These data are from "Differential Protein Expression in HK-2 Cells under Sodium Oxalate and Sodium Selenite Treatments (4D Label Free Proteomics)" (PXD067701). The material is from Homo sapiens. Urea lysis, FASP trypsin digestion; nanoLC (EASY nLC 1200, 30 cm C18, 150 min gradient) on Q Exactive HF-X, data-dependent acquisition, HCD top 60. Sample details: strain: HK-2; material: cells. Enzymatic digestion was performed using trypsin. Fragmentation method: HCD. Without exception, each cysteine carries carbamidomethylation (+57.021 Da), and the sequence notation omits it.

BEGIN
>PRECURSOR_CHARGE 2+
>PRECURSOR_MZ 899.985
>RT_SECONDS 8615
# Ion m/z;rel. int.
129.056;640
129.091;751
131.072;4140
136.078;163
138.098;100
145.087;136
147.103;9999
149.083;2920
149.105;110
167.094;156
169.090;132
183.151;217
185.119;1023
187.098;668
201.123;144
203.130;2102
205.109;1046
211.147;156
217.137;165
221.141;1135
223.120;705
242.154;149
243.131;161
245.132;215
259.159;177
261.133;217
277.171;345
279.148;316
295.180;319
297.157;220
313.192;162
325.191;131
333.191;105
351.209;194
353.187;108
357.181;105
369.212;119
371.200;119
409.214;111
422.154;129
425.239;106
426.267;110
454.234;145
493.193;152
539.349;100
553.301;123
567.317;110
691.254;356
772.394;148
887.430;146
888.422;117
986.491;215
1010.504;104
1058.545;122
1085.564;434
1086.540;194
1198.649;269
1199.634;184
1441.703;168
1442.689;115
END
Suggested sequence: FPLNEIVVDFYDSLK (0.85)
Formula: C86H127N17O25; Share of listed intensity explained: 5%; Cleavages seen: 6 of 14; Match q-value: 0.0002; From protein: Translation factor GUF1, mitochondrial (GUF1, Q8N442); Position in protein: 516-530; Organism: Homo sapiens; Neutral mass: 1797.955 Da; Stretches of unproven order: F1-P2, L3-E5, F10-K15
Peak identities:
  136.078 immonium Y
  217.137 a2
  245.132 b2
  772.394 y6
  887.430 y7
  986.491 y8
  1085.564 y9
  1198.649 y10